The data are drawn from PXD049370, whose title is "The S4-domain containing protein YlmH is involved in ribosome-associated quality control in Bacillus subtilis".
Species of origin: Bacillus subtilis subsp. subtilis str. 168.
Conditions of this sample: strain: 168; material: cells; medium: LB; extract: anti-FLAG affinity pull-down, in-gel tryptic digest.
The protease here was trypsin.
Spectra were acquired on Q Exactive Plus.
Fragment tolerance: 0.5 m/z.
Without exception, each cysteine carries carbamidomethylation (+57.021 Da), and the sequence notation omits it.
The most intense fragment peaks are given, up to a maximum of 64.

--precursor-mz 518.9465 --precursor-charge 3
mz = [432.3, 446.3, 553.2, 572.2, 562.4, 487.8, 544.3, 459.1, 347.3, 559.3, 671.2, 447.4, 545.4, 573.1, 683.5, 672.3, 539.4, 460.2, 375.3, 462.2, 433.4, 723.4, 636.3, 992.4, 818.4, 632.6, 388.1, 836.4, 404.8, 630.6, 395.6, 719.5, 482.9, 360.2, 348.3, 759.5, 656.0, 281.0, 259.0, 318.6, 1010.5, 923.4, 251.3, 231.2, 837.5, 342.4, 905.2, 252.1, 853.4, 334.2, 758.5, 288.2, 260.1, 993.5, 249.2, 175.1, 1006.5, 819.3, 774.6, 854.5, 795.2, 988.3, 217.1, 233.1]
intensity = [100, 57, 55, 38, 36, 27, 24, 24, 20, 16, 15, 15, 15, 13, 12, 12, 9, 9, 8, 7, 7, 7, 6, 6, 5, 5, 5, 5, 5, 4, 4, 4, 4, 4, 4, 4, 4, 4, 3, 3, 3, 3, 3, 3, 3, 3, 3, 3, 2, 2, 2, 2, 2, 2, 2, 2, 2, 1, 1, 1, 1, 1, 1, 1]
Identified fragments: y1 at 175.1 | y2 at 288.2 | y3 at 375.3 | y4 at 432.3 | y5 at 545.4 | y7 at 719.5 | y7++ at 360.2 | b7 at 636.3 | b8 at 723.4 | b9 at 836.4 | b10 at 923.4 | b11 at 1010.5 | b12++ at 562.4 | b9-H2O at 818.4 | b12-H2O++ at 553.2 | y4 iso1 at 433.4 | b9-H2O iso1 at 819.3 | b9 iso1 at 837.5
Plausible peptides:
#1 N[+0.9840]GGGHIVSISSLGSIR (0.95)
Molecular formula: C65H111N21O23 | Calculated monoisotopic mass: 1553.8162 Da | Precursor error: +1.0 ppm | Intensity explained: 40% | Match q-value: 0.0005 | From protein: Enoyl-[acyl-carrier-protein] reductase [NADPH] FabL (fabL, P71079) | Position in protein: 131-146 | Order not shown by the fragments: N1-V7